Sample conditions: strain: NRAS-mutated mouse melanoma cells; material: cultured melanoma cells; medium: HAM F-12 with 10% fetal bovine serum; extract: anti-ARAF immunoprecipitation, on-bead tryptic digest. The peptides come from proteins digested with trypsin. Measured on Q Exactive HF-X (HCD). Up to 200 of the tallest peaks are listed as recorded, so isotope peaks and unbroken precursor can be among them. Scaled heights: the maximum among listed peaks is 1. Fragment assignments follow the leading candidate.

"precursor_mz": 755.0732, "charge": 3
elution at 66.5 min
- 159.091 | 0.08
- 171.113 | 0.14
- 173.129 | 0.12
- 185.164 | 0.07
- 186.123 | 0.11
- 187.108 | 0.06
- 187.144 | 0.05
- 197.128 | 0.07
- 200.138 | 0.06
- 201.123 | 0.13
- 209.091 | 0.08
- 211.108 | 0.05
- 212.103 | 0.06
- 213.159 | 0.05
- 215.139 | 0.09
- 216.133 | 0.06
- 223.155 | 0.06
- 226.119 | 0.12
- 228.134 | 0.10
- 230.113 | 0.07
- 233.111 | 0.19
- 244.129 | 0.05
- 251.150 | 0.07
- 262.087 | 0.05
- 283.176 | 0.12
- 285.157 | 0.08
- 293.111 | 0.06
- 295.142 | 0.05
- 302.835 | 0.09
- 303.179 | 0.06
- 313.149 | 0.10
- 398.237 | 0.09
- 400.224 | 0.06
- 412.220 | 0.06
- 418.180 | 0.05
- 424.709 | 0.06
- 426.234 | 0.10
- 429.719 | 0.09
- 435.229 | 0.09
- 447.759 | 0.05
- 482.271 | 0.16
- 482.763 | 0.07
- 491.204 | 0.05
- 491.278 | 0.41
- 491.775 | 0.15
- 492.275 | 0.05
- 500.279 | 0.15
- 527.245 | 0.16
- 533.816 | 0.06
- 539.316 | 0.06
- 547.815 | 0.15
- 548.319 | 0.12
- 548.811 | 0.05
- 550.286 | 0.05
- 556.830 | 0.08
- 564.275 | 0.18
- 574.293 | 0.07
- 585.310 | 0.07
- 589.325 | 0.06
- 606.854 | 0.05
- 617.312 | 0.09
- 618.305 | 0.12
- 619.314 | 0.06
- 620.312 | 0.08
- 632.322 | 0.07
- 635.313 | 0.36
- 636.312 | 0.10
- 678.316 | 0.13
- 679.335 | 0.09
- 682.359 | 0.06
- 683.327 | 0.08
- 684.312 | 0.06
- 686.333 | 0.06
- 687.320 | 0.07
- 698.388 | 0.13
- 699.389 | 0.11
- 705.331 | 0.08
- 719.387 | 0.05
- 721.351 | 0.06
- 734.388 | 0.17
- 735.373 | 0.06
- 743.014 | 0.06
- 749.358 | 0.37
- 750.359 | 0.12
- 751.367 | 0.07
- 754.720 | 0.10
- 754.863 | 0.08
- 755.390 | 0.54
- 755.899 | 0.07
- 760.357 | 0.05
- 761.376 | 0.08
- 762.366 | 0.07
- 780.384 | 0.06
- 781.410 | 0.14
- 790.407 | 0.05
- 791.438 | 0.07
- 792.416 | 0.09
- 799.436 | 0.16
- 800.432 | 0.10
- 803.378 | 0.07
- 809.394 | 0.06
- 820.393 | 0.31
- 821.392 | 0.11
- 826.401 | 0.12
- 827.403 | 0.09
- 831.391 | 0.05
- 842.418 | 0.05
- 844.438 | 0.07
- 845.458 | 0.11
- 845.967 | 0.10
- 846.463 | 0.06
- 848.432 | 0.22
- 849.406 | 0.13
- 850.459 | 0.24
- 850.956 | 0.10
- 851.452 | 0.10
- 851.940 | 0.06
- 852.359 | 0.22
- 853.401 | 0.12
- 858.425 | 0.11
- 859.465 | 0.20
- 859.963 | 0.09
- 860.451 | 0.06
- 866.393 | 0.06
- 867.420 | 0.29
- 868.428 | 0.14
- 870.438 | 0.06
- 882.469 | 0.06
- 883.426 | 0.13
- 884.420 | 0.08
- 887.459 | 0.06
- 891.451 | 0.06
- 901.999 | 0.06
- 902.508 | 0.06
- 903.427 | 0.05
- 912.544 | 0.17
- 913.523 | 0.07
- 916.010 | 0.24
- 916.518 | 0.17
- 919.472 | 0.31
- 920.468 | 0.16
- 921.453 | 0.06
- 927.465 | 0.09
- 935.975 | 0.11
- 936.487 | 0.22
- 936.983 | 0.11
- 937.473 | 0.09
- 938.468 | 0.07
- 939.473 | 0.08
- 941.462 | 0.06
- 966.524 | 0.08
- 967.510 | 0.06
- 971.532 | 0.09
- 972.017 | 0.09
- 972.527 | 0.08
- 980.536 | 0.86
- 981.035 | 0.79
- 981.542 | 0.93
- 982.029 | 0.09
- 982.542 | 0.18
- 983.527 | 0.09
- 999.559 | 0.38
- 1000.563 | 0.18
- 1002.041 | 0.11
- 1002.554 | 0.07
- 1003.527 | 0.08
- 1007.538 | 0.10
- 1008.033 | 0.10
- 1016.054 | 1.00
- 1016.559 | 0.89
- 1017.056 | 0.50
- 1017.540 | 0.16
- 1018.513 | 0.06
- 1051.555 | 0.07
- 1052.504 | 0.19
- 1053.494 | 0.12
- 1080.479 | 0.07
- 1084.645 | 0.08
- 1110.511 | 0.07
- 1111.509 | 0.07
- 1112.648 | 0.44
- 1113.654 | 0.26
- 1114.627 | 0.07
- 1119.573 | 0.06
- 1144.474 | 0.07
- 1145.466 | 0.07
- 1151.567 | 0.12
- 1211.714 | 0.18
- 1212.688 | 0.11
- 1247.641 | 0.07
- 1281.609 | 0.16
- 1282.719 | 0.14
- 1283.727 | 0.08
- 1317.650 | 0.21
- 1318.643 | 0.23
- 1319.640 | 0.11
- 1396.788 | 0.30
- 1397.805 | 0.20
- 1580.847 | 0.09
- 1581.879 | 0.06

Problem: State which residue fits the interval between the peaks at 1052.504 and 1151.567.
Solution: It works out to 99.063, which fits valine (V) (residue mass 99.068).

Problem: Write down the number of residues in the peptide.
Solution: Length: 21 residues.

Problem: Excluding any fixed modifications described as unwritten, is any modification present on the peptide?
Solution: The answer is no.

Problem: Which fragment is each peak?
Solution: 233.111 y2 +VD, 683.327 y6, 867.420 y8 +PS, 1052.504 y10 +AN, 1151.567 y11 +V, 201.123 b2 +VT, 585.310 b5 +NRN, 698.388 b6 +I, 799.436 b7 +T, 400.224 b7^2, 912.544 b8 +L, 999.559 b9 +S, 500.279 b9^2, 1112.648 b10 +L, 556.830 b10^2, 1211.714 b11 +V, 1396.788 b13 +AN, 1580.847 b15 +PS, 859.465 b16^2 +H, 916.010 b17^2 +L, 980.536 b18^2 +E, 1016.054 b19^2 +A, 849.406 y8-H2O, 1247.641 y12-NH3, 966.524 y18-NH3^2, 447.759 b8-H2O^2, 491.278 b9-H2O^2, 547.815 b10-H2O^2, 850.459 b16-H2O^2, 971.532 b18-H2O^2, 972.017 b18-NH3^2, 1007.538 b19-NH3^2, 173.129 a2, 1084.645 a10, 171.113 int(VA), 185.164 int(LV-CO), 187.144 int(IT-CO), 197.128 int(IT-H2O), 200.138 int(NI-CO), 212.103 int(NP), 213.159 int(LV), 215.139 int(IT), 223.155 int(HL-CO), 228.134 int(NI), 251.150 int(HL), 285.157 int(VAN), 398.237 int(LVAN), 564.275 int(PSHLE), 635.313 int(PSHLEA), 548.319 b10-H2O^2+i, 636.312 int(PSHLEA)+i, 699.389 b6+i, 800.432 b7+i, 850.956 b16-H2O^2+i, 851.452 b16-H2O^2+2i, 859.963 b16^2+i, 868.428 y8+i, 916.518 b17^2+i, 972.527 b18-NH3^2+i, 981.035 b18^2+i, 981.542 b18^2+2i, 1000.563 b9+i, 1008.033 b19-NH3^2+i, 1016.559 b19^2+i, 1017.056 b19^2+2i, 1113.654 b10+i

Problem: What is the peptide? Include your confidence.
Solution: VTNRNITLSLVANPSHLEAVD
Assignment confidence: 99%

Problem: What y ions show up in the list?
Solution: y2, y6, y8, y10 and y11.

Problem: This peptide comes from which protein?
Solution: 2-oxoglutarate dehydrogenase-like, mitochondrial (Ogdhl, E9Q7L0), residues 367 to 387.